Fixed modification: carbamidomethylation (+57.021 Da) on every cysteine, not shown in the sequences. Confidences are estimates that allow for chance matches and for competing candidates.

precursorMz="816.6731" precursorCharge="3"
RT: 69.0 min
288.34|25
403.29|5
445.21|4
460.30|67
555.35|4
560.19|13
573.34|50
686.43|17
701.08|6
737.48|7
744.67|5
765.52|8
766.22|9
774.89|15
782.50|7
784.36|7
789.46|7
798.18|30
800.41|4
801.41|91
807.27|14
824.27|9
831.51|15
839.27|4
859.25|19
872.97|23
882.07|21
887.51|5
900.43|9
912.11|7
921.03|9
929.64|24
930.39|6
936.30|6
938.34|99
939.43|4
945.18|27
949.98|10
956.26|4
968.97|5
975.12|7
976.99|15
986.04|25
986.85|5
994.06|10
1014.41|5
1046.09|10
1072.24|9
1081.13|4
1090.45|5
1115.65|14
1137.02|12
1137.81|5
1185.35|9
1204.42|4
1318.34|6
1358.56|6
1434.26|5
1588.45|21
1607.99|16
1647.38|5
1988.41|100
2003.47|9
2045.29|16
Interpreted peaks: {"288.34": "y2 +LR", "403.29": "y3 +D", "460.30": "y4 +G", "573.34": "y5 +L", "686.43": "y6 +I", "801.41": "y7 +D", "900.43": "y8 +V", "1358.56": "y12", "737.48": "y13²⁺ +D", "859.25": "y15²⁺ +QD", "887.51": "y16²⁺ +G", "945.18": "y17²⁺ +N[Deamidated]", "1046.09": "y19²⁺ +SD", "445.21": "b4", "560.19": "b5 +D", "1090.45": "b10", "1204.42": "b11 +N", "774.89": "b14²⁺ +DN[Deamidated]N", "824.27": "b15²⁺ +V", "882.07": "b16²⁺ +D", "938.34": "b17²⁺ +I", "1081.13": "b20²⁺ +LGD", "555.35": "y5-H2O", "784.36": "y7-NH3", "872.97": "b16-H2O²⁺", "986.04": "b18-H2O²⁺", "766.22": "b14-H2O²⁺ or b14-NH3²⁺", "1072.24": "b10-H2O or b20-H2O²⁺"}
Proposed sequence: DNQSDN[Deamidated]GQDDNDN[Deamidated]NVDILGDLR
Est. probability: 60%
Alternative assignments: DNQSDN[Deamidated]GQDDN[Deamidated]DNNVDILGDLR, 20%; DNQSDN[Deamidated]GQDDNDNN[Deamidated]VDILGDLR, 10%; DNQSDNGQ[Deamidated]DDNDN[Deamidated]NVDILGDLR, 5%
Protein: Uncharacterized protein (NPIL_72661, A0A8X6MMH5) | Protein positions: 550-571 | Species: Nephila pilipes

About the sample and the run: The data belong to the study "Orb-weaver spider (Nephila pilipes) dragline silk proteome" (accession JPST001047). Sample organism: Nephila pilipes. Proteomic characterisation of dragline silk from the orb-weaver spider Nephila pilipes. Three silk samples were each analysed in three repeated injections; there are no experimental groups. Sample conditions: material: dragline silk. For digestion, trypsin was used. MS instrument: LTQ Orbitrap. Fragment masses are of low resolution, good to about 0.5 m/z.